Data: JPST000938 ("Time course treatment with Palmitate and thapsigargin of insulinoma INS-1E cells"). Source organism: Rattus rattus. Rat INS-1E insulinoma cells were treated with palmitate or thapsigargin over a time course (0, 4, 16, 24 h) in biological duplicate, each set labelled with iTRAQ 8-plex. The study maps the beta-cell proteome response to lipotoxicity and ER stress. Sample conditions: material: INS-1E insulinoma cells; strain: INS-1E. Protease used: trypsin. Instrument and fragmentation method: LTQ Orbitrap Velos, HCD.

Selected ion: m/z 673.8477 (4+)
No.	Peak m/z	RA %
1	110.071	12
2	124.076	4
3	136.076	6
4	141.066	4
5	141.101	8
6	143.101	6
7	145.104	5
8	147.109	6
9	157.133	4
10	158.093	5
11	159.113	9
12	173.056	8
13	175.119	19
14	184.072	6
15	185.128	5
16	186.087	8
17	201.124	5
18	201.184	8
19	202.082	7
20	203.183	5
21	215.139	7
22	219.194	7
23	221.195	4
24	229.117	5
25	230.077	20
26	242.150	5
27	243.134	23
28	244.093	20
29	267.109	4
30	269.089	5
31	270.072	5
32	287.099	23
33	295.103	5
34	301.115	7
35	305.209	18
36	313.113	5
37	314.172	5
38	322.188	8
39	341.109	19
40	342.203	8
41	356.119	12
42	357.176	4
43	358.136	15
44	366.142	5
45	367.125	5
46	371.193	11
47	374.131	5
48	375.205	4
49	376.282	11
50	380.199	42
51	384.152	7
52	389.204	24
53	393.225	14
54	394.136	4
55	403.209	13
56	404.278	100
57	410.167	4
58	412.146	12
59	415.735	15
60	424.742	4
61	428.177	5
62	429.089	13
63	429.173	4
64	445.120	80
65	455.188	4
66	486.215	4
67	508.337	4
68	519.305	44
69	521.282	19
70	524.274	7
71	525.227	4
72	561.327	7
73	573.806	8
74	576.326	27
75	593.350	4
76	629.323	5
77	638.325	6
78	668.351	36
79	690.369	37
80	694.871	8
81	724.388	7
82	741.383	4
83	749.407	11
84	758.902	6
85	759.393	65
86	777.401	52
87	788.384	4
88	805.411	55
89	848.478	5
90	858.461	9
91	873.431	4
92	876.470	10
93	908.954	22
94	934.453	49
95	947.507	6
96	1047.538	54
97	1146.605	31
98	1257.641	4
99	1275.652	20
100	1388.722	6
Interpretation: (itraq8)-VN(deam)GNSVANDGALEVLEHFQAFR (prob. 99%)
Error: +2.1 ppm
Intensity explained: 75%
Backbone bonds with an ion: 19 of 21
Precursor neutral mass: 2691.362 Da
Residues whose order the peaks leave open: N8-D9, G10-A11
Identified fragments:
404.28	b1
759.39	b5-H2O
805.41	y6
1047.54	y8
777.40	b5
934.45	y7
519.31	b2
380.20	int(LEH)
690.37	b4
668.35	y5
1146.61	y9
576.33	b3
243.13	int(LE)
287.10	int(N(deam)GN)
908.95	y16(2+)
1275.65	y10
230.08	int(ND)
244.09	int(DGA)
175.12	y1
521.28	y4
305.21	whole tag
358.14	int(ANDG)
393.23	y3
403.21	y6(2+)
110.07	Imm-H
376.28	a1
749.41	a5
371.19	int(GALE)
876.47	b6
858.46	b6-H2O
573.81	y9(2+)
173.06	int(N(deam)G)
322.19	y2
186.09	int(AN)
342.20	int(LEV)
694.87	y11(2+)
524.27	y8(2+)
215.14	int(LE-CO)
202.08	int(NS)
301.12	int(AND)
184.07	int(NS-H2O)
638.33	y10(2+)
1388.72	y11
758.90	y13(2+)
947.51	b7
629.32	y10-H2O(2+)
314.17	int(ALE)
374.13	int(N(deam)GNS)
185.13	int(AL)
201.12	int(EV-CO)
242.15	int(GAL)
229.12	int(EV)
158.09	y1-NH3
848.48	a6
157.13	int(AL-CO)
1257.64	y10-H2O
357.18	int(DGAL)
873.43	y15(2+)
267.11	int(EH)
788.38	y6-NH3